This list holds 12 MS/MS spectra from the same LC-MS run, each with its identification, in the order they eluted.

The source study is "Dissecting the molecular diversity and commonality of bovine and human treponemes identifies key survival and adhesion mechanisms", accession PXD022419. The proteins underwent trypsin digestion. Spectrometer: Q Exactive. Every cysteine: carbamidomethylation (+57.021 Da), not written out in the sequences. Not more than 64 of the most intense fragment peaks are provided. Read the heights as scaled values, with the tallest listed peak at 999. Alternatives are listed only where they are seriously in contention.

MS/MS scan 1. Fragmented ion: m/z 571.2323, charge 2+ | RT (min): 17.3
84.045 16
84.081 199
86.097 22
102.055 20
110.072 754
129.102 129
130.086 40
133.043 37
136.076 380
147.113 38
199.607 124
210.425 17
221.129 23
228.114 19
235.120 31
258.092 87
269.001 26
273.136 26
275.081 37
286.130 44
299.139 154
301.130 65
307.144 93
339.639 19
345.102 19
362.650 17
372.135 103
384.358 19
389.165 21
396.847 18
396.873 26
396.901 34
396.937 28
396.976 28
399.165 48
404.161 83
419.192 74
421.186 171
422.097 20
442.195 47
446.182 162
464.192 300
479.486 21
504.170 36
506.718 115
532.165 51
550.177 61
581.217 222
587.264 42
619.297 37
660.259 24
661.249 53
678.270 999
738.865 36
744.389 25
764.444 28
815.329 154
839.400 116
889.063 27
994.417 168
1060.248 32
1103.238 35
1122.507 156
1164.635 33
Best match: YYHPCNCK
Certainty: confident
Annotated peaks:
mz,ion
84.081,immonium K-NH3
110.072,immonium H
129.102,y1-H2O
130.086,y1-NH3
133.043,immonium C(cam)
136.076,immonium Y
147.113,y1
235.120,int HP
258.092,int PC
273.136,int YH-CO
275.081,int CN
299.139,a2
301.130,int YH
307.144,y2
339.639,y5 2+
372.135,int PCN
404.161,y3-NH3
421.186,y3
446.182,b3-H2O
464.192,b3
532.165,int PCNC
581.217,y4
661.249,y5-NH3
678.270,y5
815.329,y6

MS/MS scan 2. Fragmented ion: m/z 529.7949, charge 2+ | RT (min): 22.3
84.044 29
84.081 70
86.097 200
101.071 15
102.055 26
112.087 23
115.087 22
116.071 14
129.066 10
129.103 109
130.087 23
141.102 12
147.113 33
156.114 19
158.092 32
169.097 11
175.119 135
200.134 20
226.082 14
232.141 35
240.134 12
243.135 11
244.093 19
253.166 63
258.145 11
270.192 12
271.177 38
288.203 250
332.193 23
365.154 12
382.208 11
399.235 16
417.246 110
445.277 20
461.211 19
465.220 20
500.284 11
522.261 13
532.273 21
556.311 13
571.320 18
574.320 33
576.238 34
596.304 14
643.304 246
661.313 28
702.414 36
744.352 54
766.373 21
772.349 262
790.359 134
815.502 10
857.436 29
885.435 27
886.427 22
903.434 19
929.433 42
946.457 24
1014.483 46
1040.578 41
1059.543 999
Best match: ENLKELGQK
Certainty: fairly confident
Annotated peaks:
mz,ion
84.044,immonium E-H2O
84.081,immonium K-NH3
86.097,immonium L/I
101.071,immonium Q
102.055,a1
129.103,y1-H2O
130.087,y1-NH3
147.113,y1
226.082,b2-H2O
244.093,b2
258.145,y2-NH3
332.193,y3
445.277,y4
556.311,y5-H2O
574.320,y5
596.304,b5-H2O
702.414,y6
815.502,y7
Likely interfering peptide: LREEDELR, charge 2, m/z 530.28; its peaks: y1 175.119, b2 270.192, y2 288.203, b3 399.235, y3 417.246, y4 532.273, b5 643.304, y5 661.313, b6 772.349, y6 790.359, b7 885.435, y7 946.457

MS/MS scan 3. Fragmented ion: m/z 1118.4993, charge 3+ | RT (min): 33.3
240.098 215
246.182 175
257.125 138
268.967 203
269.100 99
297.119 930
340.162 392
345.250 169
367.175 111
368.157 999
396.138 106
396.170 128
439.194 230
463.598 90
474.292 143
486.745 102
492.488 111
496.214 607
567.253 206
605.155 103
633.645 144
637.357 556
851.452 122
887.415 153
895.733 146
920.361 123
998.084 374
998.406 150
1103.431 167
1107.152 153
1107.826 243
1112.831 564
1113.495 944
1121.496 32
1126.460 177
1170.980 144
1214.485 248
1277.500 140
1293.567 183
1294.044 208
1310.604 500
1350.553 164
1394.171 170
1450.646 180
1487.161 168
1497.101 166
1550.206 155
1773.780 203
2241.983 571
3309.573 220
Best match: QQGAAGAGQTQDGGHTDAGPTHGTADDVDYEVVK
Certainty: fairly confident
Annotated peaks:
mz,ion
240.098,b2-NH3
246.182,y2
257.125,b2
297.119,b3-NH3
345.250,y3
367.175,b4-H2O
368.157,b4-NH3
439.194,b5-NH3
474.292,y4
496.214,b6-NH3
567.253,b7-NH3
637.357,y5
851.452,y7
887.415,y17 2+
1112.831,precursor-NH3 3+
1113.495,b12
1310.604,y12
1350.553,b29-NH3 2+

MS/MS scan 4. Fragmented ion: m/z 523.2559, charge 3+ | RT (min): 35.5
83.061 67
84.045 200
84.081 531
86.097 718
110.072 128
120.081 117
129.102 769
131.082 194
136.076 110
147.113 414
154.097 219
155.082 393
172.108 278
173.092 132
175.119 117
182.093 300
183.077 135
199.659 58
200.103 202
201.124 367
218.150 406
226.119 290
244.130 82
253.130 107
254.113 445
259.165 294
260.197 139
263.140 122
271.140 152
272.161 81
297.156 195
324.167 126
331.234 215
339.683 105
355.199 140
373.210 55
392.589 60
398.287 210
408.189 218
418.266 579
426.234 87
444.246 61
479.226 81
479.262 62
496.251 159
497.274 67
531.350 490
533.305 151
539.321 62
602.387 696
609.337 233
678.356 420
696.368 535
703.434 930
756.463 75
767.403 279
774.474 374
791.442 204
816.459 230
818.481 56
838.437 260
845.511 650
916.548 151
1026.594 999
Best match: SAPSYSHASFASISR
Certainty: fairly confident
Annotated peaks:
mz,ion
86.097,immonium L/I
110.072,immonium H
120.081,immonium F
131.082,a2
136.076,immonium Y
175.119,y1
533.305,y5
767.403,y7
838.437,y8
Likely interfering peptide: QAAATALSLAK, charge 2, m/z 522.81; its peaks: y1 147.113, b2 200.103, y2 218.150, b3 271.140, y3 331.234, y4 418.266, y5 531.350, y6 602.387, y7 703.434, y8 774.474, y9 845.511, y10 916.548

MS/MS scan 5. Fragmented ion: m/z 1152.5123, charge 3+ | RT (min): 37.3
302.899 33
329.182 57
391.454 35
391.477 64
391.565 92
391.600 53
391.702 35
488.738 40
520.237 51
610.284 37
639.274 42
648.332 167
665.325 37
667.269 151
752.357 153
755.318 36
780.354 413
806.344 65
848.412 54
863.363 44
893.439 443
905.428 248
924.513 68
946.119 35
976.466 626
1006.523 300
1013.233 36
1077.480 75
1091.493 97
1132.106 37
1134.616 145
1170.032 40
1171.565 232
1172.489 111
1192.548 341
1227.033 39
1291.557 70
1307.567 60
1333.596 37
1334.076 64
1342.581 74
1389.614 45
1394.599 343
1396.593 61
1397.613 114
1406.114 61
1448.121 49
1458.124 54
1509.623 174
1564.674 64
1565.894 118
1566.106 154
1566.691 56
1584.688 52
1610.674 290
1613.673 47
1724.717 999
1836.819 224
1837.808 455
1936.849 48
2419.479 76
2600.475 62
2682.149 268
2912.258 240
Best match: TLNSETQTENNADTVINTDSDTDAGAEKESER
Certainty: confident
Annotated peaks:
mz,ion
329.182,b3
488.738,y9 2+
520.237,y4
648.332,y5
755.318,y14 2+
848.412,y7
905.428,y8
976.466,y9
1091.493,y10
1192.548,y11
1307.567,y12
1394.599,y13
1396.593,y26-H2O 2+
1509.623,y14
1610.674,y15
1724.717,y16
1837.808,y17
1936.849,y18
2682.149,y25

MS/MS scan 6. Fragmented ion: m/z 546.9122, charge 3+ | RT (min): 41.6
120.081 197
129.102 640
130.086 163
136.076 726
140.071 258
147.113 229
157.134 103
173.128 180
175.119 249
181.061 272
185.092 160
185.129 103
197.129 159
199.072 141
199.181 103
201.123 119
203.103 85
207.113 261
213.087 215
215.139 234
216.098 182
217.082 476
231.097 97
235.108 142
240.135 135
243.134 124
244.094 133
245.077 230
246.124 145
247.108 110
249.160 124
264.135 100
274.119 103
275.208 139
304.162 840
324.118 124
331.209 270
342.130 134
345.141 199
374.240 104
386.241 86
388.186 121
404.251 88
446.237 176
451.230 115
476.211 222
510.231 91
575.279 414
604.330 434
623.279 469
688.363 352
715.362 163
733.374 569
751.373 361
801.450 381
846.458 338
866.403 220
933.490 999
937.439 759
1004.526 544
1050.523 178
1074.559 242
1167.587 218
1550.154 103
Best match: DETNEIADKFGDER
Certainty: confident
Annotated peaks:
mz,ion
120.081,immonium F
175.119,y1
217.082,a2
245.077,b2
304.162,y2
345.141,int ETN
476.211,y4
623.279,y5
751.373,y6
866.403,y7
937.439,y8
1050.523,y9
Likely interfering peptide: ETEIYASLEAEEKK, charge 3, m/z 547.27; its peaks: y1 147.113, b2 231.097, y2 275.208, y3 404.251, y5 604.330, y6 733.374, y7 846.458, y8 933.490, y9 1004.526, y10 1167.587

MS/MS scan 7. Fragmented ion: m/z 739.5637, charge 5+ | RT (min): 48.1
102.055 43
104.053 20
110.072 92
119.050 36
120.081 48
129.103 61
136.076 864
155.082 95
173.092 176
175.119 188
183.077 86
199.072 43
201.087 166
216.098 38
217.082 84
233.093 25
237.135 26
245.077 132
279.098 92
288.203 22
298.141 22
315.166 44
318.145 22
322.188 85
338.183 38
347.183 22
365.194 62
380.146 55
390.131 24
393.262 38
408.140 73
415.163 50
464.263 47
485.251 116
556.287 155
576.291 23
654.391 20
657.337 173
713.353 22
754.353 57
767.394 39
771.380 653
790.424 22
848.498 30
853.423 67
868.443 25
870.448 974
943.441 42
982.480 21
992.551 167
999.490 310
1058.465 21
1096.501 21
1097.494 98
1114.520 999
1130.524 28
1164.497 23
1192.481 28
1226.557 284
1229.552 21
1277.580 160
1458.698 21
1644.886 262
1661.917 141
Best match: NIHVVSYDEKPGIQAIATTSDDLPADETHQCIR
Certainty: fairly confident
Annotated peaks:
mz,ion
102.055,immonium E
110.072,immonium H
136.076,immonium Y
175.119,y1
288.203,y2
347.183,b3-H2O
365.194,b3
390.131,int YDE-H2O
408.140,int YDE
464.263,b4
576.291,y4
713.353,y5
943.441,y7
1058.465,y8
1226.557,y10

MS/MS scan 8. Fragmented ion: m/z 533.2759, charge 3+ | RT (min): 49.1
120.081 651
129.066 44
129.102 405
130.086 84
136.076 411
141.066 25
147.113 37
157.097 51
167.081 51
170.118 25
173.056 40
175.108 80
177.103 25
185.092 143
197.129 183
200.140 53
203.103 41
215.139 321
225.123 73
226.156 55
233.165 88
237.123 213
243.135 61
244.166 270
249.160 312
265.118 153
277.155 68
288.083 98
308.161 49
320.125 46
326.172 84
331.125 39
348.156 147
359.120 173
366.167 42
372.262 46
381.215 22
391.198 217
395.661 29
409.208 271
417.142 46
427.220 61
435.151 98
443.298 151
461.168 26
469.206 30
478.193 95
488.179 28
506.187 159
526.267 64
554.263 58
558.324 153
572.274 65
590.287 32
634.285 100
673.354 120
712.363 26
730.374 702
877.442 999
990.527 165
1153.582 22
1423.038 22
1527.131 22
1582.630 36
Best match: ELTTYIFGDDAKPK
Certainty: confident
Annotated peaks:
mz,ion
120.081,immonium F
129.102,y1-H2O
130.086,y1-NH3
136.076,immonium Y
147.113,y1
173.056,int GD
175.108,int TT-CO
185.092,int TT-H2O
200.140,int AK
203.103,int TT
215.139,a2
225.123,b2-H2O
226.156,y2-H2O
237.123,int TY-CO
243.135,b2
244.166,y2
249.160,int YI-CO
265.118,int TY
277.155,int YI
288.083,int GDD
320.125,int FGD
326.172,b3-H2O
348.156,int TTY-H2O
359.120,int GDDA
366.167,int TTY
372.262,y3
427.220,b4-H2O
435.151,int FGDD
443.298,y4
558.324,y5
590.287,b5-H2O
673.354,y6
712.363,y7-H2O
730.374,y7
877.442,y8
990.527,y9
1153.582,y10

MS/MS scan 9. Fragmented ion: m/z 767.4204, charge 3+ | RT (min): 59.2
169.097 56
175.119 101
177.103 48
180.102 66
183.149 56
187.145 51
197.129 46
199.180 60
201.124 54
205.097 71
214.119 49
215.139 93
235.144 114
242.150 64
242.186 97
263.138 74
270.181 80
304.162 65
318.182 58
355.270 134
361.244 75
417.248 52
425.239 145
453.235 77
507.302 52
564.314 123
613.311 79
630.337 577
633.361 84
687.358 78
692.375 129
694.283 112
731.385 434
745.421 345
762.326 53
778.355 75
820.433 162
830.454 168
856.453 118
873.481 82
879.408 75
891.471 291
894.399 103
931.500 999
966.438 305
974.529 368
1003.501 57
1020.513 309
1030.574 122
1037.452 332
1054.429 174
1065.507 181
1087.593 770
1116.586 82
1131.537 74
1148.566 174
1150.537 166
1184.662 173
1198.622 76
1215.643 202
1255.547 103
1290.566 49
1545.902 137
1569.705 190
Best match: IKIPAMNFNSPLTQGNNVTIK
Certainty: fairly confident
Annotated peaks:
mz,ion
242.186,b2
355.270,b3
361.244,y3
745.421,y7
856.453,y8-NH3
873.481,y8
974.529,y9
1116.586,b10
1184.662,y11
Likely interfering peptide: YVLLNKPVGYVCSLSDEMGR, charge 3, m/z 767.39; its peaks: y1 175.119, b2 263.138, y6 694.283, y8 894.399, y9 1054.429, y14 1569.705

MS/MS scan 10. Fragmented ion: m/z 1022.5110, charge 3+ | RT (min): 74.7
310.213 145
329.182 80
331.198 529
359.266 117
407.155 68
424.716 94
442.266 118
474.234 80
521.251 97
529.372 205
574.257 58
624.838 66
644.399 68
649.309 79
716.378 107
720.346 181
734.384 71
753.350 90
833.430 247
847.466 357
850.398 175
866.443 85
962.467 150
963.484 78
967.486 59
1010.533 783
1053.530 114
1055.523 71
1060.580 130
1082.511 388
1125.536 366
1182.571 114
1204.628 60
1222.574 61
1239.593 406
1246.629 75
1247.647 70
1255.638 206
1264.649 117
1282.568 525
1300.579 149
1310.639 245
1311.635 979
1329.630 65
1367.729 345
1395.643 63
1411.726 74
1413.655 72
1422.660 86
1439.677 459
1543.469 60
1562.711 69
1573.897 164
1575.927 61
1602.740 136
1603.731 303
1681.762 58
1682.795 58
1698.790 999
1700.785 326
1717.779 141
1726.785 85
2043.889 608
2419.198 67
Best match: HPAVETVLYPFLPSFNQYELAQSQMR
Certainty: fairly confident
Annotated peaks:
mz,ion
521.251,y4
649.309,y5
716.378,b7-H2O
720.346,y6
734.384,b7
833.430,y7
847.466,b8
962.467,y8
1010.533,b9
1125.536,y9
1367.729,b12
1681.762,y14-NH3
1698.790,y14
Likely interfering peptide: LTINYEAGECSYNGIVLK, charge 2, m/z 1022.51; its peaks: y3 359.266, b4 442.266, y5 529.372, y12 1310.639, y13 1439.677, y14 1602.740

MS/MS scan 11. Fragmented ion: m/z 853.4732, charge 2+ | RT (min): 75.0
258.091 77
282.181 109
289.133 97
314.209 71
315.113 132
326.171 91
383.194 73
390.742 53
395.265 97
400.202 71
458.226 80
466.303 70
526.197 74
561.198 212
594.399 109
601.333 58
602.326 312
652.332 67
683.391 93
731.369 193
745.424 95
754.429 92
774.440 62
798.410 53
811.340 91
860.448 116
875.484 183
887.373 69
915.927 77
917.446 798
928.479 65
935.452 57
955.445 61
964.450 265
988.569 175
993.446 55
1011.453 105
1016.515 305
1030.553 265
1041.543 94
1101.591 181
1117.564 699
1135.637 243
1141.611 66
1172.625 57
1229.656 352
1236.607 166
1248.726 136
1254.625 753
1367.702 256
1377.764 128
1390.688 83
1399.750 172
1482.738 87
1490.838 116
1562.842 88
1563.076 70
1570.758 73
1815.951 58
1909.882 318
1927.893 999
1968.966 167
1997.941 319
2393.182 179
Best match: SQIELFITQLDIASK
Certainty: fairly confident
Annotated peaks:
mz,ion
458.226,b4
774.440,y7
875.484,y8
988.569,y9
1135.637,y10
1248.726,y11
1377.764,y12
1490.838,y13

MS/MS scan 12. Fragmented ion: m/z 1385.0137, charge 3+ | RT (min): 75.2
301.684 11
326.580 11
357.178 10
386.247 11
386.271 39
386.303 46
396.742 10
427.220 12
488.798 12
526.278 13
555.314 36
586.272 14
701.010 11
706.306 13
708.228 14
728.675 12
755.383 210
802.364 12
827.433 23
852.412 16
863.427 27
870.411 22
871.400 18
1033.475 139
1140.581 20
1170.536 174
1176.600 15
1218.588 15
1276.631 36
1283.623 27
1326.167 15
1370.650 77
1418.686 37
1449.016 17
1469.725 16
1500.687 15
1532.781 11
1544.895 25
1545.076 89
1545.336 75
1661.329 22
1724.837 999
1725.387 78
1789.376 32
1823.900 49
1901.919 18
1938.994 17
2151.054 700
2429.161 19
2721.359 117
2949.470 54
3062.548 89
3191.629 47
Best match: GYIDQEGAEQIIDAVSNAKPTEVPGTVSIHYDQTGFFR
Certainty: fairly confident
Annotated peaks:
mz,ion
357.178,int IDQ
427.220,int PTEV
526.278,y4
555.314,int PGTVSI
706.306,b6
755.383,y6
870.411,y7
1033.475,y8
1170.536,y9
1283.623,y10
1370.650,y11
1418.686,y26 2+
1469.725,y12
1724.837,y15
1823.900,y16
1901.919,y35-NH3 2+
2151.054,y19
2429.161,b23
2721.359,y25
2949.470,y27
3062.548,y28